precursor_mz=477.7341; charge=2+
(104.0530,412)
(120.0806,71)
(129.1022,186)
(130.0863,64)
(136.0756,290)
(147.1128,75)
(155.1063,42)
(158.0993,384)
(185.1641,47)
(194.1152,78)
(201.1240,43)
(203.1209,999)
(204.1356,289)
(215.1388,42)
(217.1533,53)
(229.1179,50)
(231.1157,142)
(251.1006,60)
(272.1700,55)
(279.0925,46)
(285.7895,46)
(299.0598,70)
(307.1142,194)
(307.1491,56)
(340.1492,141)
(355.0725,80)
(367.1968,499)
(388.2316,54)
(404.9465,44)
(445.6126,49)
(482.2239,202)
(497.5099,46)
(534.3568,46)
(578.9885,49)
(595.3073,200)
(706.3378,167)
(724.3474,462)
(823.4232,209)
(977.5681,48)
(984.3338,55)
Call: MVEIDYGK
Match confidence: 99%
Other possibilities: n/a
Modifications: none; Elemental formula: C42H67N9O14S; Precursor mass error: +0.9 ppm; Intensity explained: 70%; Bond coverage: 7 of 7; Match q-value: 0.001; Organism: Clostridioides difficile; Observed mass: 953.454 Da; Order taken from the database: none
Matched peaks: a2 at 203.1209, y3 at 367.1968, y6 at 724.3474, M immonium at 104.0530, Y immonium at 136.0756, y2 at 204.1356, y7 at 823.4232, y4 at 482.2239, y5 at 595.3073, y1-H2O at 129.1022, y6-H2O at 706.3378, b2 at 231.1157, y1 at 147.1128, y1-NH3 at 130.0863, int(VE) at 229.1179, int(VE-CO) at 201.1240

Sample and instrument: Source organism: Clostridioides difficile 630. Experimental condition: strain: 630Δerm; genotype: wild type; material: cells; medium: brain heart infusion; treatment: none (control, before nisin); time: 0 min; extract: membrane fraction; method: Q Exactive, top10 DDA. Proteins were digested with trypsin. Fragmentation mode: HCD.